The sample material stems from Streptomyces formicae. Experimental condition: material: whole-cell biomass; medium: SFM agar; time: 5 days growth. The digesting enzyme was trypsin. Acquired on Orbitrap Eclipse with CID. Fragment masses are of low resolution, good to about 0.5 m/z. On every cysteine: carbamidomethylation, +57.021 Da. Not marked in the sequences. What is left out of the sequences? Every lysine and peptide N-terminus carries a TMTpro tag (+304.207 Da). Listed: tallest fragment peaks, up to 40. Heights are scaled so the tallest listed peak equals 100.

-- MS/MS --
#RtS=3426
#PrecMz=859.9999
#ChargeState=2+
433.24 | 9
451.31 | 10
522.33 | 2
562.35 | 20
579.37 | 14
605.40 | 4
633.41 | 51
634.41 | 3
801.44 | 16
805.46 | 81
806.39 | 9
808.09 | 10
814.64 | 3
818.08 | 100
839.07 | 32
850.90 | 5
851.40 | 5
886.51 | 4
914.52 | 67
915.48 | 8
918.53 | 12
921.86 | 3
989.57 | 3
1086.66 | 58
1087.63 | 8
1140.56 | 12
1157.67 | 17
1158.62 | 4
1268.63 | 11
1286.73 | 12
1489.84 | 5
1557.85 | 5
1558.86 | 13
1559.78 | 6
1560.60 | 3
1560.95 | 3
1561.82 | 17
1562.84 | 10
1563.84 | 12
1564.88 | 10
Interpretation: QEAPALPEGAK
Conf.: almost certain, 99%
Mods: only the fixed ones
Chemical formula: C64[13C]14H129N15[15N]4O23
Calculated mass: 1717.9860 Da
Precursor mass error: -0.4 ppm
Intensity explained: 65%
Protein: Aminopeptidase N (KY5_2782, A0A291Q7N3)
Observed mass: 1717.985 Da
Marked peaks:
mz,ion
433.24,b1
451.31,y1
522.33,y2
562.35,b2
579.37,y3
605.40,a3
633.41,b3
634.41,b3+i
801.44,b5
805.46,y5
806.39,y5+i
850.90,precursor-H2O²⁺
886.51,a6
914.52,b6
915.48,b6+i
918.53,y6
989.57,y7
1086.66,y8
1087.63,y8+i
1140.56,b8
1157.67,y9
1158.62,y9+i
1268.63,b10
1286.73,y10